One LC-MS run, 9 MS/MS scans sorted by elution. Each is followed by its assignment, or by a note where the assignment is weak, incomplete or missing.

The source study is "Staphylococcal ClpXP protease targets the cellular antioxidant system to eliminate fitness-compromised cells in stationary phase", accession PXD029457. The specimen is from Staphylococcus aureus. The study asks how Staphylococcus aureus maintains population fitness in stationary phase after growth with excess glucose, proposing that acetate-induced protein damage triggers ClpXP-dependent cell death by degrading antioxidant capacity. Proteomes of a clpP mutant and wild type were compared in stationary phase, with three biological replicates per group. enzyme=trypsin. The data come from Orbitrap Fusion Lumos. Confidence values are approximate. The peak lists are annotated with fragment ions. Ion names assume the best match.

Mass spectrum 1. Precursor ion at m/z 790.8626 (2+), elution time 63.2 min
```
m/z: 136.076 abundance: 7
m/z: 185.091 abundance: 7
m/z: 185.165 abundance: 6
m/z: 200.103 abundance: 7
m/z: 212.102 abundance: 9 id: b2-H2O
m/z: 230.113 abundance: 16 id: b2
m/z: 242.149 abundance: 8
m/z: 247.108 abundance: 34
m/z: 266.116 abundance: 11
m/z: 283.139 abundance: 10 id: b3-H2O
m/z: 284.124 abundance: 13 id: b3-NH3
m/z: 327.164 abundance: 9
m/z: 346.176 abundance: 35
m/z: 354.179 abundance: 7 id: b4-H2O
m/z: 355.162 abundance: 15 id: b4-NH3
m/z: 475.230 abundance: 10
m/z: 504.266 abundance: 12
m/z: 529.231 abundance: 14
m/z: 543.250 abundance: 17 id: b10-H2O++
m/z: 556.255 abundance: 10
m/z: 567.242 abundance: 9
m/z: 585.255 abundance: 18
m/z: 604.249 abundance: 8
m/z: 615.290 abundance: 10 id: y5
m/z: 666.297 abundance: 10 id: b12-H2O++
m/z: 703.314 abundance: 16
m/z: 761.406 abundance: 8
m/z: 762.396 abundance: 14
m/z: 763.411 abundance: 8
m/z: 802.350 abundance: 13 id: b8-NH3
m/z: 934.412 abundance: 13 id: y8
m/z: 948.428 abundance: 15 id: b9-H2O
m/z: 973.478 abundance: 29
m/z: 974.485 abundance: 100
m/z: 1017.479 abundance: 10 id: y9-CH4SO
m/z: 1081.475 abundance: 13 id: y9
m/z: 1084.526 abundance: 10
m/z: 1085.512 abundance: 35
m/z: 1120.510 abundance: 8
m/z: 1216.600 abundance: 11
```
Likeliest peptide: QTAAQFGDFHVM[Oxidation]VN (0.90)
Theoretical neutral mass: 1579.7089 Da
Error: +1.1 ppm
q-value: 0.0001

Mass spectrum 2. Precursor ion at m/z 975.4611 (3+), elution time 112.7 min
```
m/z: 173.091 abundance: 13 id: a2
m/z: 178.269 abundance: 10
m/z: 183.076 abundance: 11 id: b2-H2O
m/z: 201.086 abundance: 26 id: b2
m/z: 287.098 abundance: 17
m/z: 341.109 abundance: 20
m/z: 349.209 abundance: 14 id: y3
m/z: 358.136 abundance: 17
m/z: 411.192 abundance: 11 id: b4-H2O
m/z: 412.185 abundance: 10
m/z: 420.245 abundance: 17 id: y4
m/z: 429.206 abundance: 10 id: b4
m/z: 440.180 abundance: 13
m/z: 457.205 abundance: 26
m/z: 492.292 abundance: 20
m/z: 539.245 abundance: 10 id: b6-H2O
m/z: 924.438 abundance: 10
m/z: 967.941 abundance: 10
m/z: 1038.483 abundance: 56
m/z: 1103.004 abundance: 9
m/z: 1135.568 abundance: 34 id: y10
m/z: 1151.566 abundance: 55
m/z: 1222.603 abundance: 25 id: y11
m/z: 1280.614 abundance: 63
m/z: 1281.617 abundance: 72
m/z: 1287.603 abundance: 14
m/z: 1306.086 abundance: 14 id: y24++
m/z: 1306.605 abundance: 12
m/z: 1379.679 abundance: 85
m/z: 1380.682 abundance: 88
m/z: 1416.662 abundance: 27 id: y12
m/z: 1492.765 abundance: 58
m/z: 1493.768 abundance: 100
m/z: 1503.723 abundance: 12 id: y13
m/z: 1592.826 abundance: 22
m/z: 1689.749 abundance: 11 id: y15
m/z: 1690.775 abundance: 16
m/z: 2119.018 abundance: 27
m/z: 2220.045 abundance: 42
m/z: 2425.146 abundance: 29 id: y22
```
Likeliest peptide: EAIDAGFTSVMIDASH[Carbamidomethyl]SPFEENVATTK (0.40)

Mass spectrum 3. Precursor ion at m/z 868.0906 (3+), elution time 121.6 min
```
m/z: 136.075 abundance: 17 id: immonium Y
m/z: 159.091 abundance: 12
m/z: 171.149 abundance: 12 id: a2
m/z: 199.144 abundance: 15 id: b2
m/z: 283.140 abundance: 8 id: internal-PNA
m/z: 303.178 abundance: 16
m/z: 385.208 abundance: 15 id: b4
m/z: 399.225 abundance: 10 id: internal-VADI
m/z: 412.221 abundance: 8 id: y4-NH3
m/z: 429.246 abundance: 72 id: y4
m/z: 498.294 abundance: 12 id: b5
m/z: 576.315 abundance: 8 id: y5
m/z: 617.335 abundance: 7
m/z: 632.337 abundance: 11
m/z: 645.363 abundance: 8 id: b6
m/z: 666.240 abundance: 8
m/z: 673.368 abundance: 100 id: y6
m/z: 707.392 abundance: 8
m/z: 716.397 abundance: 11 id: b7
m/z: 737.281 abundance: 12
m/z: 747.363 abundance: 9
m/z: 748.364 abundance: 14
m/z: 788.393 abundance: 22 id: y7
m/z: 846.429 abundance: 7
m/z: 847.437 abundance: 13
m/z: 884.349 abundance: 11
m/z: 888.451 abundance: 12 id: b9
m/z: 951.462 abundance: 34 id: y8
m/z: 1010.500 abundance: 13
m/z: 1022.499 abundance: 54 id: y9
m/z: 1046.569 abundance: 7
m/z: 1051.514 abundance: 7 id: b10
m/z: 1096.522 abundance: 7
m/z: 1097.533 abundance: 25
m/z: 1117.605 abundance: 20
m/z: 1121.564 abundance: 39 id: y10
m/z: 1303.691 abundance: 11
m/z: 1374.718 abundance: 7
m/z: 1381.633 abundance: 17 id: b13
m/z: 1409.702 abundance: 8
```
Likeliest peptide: VVADIFAN[Deamidated]GYQSDVVAYDPFPNAK as its M+1 isotope (0.90)
Theoretical neutral mass: 2600.2435 Da

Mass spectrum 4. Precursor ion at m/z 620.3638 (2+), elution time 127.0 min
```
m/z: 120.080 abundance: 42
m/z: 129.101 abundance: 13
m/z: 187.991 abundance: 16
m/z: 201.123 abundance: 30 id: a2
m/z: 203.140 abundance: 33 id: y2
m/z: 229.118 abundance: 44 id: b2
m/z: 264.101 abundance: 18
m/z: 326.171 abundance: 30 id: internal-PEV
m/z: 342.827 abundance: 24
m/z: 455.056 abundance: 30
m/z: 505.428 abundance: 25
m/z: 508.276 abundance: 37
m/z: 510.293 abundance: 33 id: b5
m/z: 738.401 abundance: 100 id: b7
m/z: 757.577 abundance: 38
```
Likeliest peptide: VEIAPEVLSVIA (0.80)

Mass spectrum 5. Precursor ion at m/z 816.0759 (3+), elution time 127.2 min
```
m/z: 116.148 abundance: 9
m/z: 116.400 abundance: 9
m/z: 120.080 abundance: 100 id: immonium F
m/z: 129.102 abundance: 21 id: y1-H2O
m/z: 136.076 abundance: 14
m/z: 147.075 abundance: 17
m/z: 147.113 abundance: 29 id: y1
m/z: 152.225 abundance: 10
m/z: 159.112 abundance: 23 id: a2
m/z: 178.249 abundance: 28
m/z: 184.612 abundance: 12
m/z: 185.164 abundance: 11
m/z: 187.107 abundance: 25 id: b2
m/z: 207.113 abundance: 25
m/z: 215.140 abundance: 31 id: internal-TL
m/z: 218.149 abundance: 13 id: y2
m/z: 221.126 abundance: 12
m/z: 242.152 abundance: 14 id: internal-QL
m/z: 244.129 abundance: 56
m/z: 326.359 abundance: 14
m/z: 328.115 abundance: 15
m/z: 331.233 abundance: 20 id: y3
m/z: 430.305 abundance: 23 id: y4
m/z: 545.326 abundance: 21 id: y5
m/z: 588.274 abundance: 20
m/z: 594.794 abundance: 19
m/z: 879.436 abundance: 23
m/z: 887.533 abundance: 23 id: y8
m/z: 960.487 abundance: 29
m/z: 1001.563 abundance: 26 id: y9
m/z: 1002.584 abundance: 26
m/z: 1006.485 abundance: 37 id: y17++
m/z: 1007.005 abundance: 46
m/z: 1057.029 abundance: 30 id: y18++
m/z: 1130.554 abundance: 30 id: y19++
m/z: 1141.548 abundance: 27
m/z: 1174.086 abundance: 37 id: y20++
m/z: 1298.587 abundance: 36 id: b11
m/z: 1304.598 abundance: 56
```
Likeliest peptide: VSFTDEQLIENFNTLQDVLAK with a sodium ion in place of a proton (+21.982 Da) (unlocalised) (0.90)

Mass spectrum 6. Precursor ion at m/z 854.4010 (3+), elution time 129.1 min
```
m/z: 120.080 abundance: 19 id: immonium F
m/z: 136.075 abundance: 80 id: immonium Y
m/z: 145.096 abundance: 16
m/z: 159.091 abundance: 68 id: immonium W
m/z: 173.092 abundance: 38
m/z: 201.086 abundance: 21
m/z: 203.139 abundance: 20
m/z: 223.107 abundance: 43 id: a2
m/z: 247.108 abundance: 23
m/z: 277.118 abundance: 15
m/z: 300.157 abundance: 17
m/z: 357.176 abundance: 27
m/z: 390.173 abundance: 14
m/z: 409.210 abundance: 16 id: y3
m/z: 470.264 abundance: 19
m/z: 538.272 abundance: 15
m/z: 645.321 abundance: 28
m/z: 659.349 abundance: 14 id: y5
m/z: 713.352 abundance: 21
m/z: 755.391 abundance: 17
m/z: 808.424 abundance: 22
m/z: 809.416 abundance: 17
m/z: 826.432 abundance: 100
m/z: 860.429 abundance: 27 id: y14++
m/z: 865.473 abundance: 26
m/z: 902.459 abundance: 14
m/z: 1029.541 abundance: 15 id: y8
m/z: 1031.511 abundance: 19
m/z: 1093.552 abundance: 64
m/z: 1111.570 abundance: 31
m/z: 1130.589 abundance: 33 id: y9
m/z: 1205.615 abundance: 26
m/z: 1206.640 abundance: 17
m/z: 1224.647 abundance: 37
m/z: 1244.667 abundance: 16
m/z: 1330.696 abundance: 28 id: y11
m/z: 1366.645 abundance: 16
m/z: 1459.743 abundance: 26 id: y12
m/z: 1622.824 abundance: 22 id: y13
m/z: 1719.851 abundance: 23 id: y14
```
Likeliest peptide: SYWFEEPYESLTELQHLFDK (0.90)
Theoretical neutral mass: 2560.1798 Da
Error: +0.5 ppm
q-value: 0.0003

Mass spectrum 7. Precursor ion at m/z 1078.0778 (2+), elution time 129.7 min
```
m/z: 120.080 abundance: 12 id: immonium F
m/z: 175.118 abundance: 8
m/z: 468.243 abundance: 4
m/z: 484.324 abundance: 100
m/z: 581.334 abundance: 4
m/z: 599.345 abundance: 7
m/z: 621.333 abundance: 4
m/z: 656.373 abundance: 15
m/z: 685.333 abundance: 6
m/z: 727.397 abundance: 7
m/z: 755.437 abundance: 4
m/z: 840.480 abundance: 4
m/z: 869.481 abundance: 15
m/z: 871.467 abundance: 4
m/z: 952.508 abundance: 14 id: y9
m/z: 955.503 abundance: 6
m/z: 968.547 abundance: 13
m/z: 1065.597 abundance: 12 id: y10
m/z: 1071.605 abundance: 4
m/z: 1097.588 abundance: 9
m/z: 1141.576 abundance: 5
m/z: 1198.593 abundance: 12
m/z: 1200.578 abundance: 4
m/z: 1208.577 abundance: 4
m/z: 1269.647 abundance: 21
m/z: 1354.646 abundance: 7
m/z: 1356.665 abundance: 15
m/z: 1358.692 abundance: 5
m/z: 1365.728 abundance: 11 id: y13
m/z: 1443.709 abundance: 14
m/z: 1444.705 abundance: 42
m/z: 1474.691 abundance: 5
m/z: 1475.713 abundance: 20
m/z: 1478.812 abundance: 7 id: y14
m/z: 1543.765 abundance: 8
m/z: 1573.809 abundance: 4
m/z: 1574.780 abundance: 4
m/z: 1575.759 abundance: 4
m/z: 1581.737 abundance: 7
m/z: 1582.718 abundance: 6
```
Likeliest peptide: GTFQELLSNVIGYSNIASLK as its M+1 isotope (0.60)

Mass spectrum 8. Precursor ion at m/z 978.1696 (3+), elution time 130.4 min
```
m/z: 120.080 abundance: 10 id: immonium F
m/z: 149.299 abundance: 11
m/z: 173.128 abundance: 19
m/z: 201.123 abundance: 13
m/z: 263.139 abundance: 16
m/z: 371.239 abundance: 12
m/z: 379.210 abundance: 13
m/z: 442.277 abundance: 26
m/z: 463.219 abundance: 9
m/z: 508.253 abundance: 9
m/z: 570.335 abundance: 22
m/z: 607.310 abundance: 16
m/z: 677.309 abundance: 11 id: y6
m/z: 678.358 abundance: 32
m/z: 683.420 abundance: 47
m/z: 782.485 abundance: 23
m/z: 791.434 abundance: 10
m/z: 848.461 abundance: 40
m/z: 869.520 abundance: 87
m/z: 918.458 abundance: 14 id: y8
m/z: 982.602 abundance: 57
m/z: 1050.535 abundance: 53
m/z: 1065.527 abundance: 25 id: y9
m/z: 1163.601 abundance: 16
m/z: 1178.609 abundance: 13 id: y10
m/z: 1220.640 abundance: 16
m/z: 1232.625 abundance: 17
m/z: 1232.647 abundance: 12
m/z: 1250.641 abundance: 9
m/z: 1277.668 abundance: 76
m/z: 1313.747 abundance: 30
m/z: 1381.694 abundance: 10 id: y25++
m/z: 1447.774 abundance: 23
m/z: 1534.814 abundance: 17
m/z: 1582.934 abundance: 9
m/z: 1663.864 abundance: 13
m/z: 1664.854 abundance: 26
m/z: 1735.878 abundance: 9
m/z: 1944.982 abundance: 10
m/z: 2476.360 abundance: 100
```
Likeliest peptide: LGSQIDDNVANSIVSQLLFLQAQDSEK (0.60)

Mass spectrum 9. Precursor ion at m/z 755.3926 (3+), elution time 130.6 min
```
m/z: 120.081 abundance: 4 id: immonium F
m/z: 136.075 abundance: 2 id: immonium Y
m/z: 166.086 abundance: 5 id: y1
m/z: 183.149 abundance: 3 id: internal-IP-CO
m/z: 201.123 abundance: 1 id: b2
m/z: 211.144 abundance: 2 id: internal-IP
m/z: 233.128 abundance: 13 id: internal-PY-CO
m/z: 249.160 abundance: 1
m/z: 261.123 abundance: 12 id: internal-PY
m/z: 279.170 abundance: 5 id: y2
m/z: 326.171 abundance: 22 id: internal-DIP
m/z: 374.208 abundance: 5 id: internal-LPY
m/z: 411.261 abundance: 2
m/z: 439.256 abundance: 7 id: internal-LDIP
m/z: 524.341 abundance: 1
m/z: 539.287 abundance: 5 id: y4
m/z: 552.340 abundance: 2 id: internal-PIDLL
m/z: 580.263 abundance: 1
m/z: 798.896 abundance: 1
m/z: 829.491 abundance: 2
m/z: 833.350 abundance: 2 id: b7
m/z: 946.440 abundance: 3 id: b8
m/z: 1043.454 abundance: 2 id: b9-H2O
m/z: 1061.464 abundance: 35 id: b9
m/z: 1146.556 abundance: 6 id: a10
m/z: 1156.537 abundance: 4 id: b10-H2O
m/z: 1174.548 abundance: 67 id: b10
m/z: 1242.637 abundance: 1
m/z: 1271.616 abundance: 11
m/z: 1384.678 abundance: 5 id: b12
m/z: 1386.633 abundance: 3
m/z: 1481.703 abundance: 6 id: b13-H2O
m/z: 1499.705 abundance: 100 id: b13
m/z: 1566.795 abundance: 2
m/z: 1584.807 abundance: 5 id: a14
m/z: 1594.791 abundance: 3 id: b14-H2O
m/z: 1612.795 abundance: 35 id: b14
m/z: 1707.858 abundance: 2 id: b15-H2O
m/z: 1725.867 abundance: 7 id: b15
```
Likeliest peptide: LSNEHDHLDIPIDLLPYLF (0.99)
Theoretical neutral mass: 2263.1525 Da
Error: +1.5 ppm
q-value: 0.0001